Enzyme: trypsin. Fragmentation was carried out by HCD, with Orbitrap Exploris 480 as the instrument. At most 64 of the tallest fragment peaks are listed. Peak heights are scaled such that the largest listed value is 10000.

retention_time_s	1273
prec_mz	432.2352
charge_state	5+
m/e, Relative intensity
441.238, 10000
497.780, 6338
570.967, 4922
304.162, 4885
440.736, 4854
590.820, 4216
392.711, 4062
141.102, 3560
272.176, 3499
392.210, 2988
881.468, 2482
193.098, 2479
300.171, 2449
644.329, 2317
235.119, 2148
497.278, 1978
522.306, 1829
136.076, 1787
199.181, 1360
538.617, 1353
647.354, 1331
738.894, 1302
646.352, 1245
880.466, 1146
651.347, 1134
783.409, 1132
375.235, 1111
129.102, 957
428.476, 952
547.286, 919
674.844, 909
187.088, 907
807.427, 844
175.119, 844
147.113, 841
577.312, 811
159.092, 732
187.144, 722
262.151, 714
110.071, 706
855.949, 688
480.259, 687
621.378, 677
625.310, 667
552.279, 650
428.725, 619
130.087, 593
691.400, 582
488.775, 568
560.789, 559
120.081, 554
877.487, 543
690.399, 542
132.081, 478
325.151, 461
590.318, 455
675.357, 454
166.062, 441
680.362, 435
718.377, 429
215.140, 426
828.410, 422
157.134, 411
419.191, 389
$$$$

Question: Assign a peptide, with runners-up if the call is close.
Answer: IIGYPHKVESMDRELIEK
Reliability: 99%
Lower-ranked matches: nothing close

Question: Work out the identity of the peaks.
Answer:
y14^3 570.967
y16^3 644.329
imm(Y) 136.076
a2 199.181
y13^3 538.617
y12^2 738.894
y1-H2O 129.102
y11^2 674.844
y13^2 807.427
y1 147.113
imm(H) 110.071
y14^2 855.949
y10^2 625.310
y9-NH3^2 552.279
y1-NH3 130.087
y9^2 560.789
b14^2 828.410
Likely co-fragmented peptide: LWLPHVKDER, 3+, precursor 431.58. Ions: y1 175.119, b2 300.171, y2 304.162, y3 419.191, y4 547.286, y5 646.352, y6 783.409, y7 880.466